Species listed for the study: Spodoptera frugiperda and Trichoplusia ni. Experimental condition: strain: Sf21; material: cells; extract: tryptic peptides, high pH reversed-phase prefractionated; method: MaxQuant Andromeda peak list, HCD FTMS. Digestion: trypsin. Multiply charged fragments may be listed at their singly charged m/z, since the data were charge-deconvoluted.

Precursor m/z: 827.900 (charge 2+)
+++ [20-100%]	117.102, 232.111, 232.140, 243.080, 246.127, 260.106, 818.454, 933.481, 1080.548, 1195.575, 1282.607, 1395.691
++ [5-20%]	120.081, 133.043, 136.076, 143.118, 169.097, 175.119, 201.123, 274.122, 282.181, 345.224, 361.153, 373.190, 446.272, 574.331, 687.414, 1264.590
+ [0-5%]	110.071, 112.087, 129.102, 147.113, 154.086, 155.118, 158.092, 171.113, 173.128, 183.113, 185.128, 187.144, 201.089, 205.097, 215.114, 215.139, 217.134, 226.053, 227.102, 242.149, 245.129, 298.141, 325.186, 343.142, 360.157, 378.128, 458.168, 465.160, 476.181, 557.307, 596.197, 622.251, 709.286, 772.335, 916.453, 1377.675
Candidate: VC(cam)ISDFDMLQTIGR
Certainty: near certain
Monoisotopic mass: 1653.7855 Da
Bonds covered: 12 of 13
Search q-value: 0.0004
Order not fixed by the main ion series: V1-C2
Annotation:
112.087 imm(R-NH3)
120.081 imm(F)
133.043 imm(C(cam))
143.118 int IG-CO
158.092 y1-NH3
171.113 int IG
173.128 int IS-CO
175.119 y1
183.113 int IS-H2O
187.144 int TI-CO
201.123 int IS
215.114 y2-NH3
215.139 int TI
232.111 a2
232.140 y2
242.149 int LQ
245.129 int ML
246.127 int C(cam)I-CO
260.106 b2
274.122 int C(cam)I
343.142 int C(cam)IS-H2O
345.224 y3
360.157 int DML
361.153 int C(cam)IS
373.190 b3
378.128 int DFD
446.272 y4
465.160 int SDFD
476.181 int C(cam)ISD
557.307 y5-NH3
574.331 y5
687.414 y6
818.454 y7
916.453 y8-NH3
933.481 y8
1080.548 y9
1195.575 y10
1264.590 y11-H2O
1282.607 y11
1377.675 y12-H2O
1395.691 y12